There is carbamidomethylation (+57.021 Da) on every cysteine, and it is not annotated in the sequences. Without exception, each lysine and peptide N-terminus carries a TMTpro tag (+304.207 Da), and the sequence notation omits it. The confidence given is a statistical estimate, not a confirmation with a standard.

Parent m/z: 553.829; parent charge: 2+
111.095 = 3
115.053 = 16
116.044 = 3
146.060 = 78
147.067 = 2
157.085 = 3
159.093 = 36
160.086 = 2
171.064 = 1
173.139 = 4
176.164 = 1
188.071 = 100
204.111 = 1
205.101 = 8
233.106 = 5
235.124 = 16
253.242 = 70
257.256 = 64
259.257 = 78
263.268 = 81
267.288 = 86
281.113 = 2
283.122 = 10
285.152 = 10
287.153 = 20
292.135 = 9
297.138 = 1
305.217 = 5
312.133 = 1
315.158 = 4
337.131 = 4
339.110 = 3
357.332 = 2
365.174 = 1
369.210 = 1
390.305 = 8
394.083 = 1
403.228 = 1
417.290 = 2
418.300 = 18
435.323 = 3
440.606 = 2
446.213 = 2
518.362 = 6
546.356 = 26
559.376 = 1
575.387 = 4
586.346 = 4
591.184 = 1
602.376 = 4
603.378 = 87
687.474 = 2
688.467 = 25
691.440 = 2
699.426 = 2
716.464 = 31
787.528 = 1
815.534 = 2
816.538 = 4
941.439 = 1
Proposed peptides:
1. LQGIVSW | highly likely
Molecular formula: C46[13C]7H84N10[15N]2O13
Explained intensity: 28%
Cleavages seen: 6 of 6
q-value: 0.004
Neutral mass: 1105.643 Da
Peptide ends: one end was not made by the enzyme
Marked peaks:
W immonium 159.093
y1+ 205.101
y2+ 292.135
cleaved tag 305.217
a1+ 390.305
b1+ 418.300
a2+ 518.362
b2+ 546.356
a3+ 575.387
b3-NH3+ 586.346
b3+ 603.378
a4+ 688.467
b4-NH3+ 699.426
b4+ 716.464
b5+ 815.534

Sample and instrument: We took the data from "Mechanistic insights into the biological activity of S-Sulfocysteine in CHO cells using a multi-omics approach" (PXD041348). The origin of the sample is Cricetulus griseus. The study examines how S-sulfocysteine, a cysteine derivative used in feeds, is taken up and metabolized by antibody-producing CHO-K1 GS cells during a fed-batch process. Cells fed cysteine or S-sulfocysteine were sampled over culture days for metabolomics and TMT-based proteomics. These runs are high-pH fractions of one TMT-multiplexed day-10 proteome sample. Sample conditions: run type: fraction series; strain: CHO-K1 GS; material: cells; extract: tryptic peptides, high pH reversed-phase fraction; fraction: fraction 1. The peptides result from digestion with trypsin. MS/MS acquired on timsTOF Pro.